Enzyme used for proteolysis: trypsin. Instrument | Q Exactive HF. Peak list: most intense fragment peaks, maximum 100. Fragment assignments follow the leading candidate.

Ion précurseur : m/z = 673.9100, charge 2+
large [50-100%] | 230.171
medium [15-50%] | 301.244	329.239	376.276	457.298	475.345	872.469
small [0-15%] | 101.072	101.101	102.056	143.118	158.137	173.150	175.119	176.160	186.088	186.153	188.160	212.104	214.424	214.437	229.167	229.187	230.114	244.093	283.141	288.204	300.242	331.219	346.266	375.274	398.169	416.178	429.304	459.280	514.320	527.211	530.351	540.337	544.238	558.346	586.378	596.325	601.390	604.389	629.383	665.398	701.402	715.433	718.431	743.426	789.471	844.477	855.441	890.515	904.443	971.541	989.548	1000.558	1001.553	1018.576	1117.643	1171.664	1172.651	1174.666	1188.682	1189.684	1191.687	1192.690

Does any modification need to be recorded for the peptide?
Yes, the peptide bears a TMT 6/10/11-plex tag on the N-terminus and a TMT 6/10/11-plex tag on K8.

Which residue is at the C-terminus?
It is lysine (K).

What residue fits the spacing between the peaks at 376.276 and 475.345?
A gap of 99.069 fits valine (V), residue mass 99.068.

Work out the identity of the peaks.
376.28 = y1, 475.35 = y2, 604.39 = y3, 718.43 = y4, 789.47 = y5, 890.52 = y6, 1018.58 = y7, 329.24 = b1, 457.30 = b2, 558.35 = b3, 629.38 = b4, 743.43 = b5, 872.47 = b6, 971.54 = b7, 586.38 = y3-H2O, 701.40 = y4-NH3, 1000.56 = y7-H2O, 1001.55 = y7-NH3, 540.34 = b3-H2O, 855.44 = b6-NH3, 301.24 = a1, 429.30 = a2, 530.35 = a3, 601.39 = a4, 715.43 = a5, 844.48 = a6, 665.40 = p-NH3 2+, 186.09 = internal-AN, 212.10 = internal-QT-H2O, 230.11 = internal-QT, 244.09 = internal-NE, 416.18 = internal-TANE, 101.07 = immonium Q, 102.06 = immonium E, 230.17 = tag ion

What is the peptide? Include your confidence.
(+229.16)-VQTANEVK(+229.16) (confident, 99%)